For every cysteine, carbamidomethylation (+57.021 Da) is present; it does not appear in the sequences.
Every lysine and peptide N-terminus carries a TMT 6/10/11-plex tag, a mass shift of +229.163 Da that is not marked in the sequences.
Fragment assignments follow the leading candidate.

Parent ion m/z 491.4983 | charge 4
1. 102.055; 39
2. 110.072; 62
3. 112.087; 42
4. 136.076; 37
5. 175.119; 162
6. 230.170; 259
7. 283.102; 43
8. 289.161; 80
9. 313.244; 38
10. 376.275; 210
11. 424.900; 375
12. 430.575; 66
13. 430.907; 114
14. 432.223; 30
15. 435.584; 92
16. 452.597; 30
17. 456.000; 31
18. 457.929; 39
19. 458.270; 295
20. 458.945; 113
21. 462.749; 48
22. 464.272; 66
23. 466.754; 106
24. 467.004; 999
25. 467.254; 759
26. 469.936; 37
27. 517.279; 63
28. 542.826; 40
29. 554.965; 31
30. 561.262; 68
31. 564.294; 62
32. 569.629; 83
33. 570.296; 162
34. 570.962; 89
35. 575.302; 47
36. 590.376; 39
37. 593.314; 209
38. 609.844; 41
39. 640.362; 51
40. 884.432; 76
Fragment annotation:
* 102.055 = imm E
* 112.087 = imm R-NH3
* 175.119 = y1
* 230.170 = tag ion
* 432.223 = y3
* 467.004 = p-H3PO4 4+
* 467.254 = p-H3PO4 4+ M+1
* 517.279 = y6 2+
* 561.262 = y4
* 575.302 = b3-H2O
* 593.314 = b3
Peptide candidates:
1. FTDT[Phospho]RKDEQER: 75%
2. FT[Phospho]DTRKDEQER: 25%
The site of the modification is ambiguous.
Protein match: Elongation factor 2 (Eef2, P58252); Position in protein: 56-66; Taxon: Mus musculus; Neutral mass: 1961.964 Da

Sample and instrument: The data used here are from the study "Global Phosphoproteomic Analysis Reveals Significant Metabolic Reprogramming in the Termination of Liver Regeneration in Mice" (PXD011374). Sample: Mus musculus. Experimental condition: material: liver; extract: phosphopeptides (IMAC enrichment). Protein digestion was performed with trypsin. Measured on Q Exactive Plus (HCD).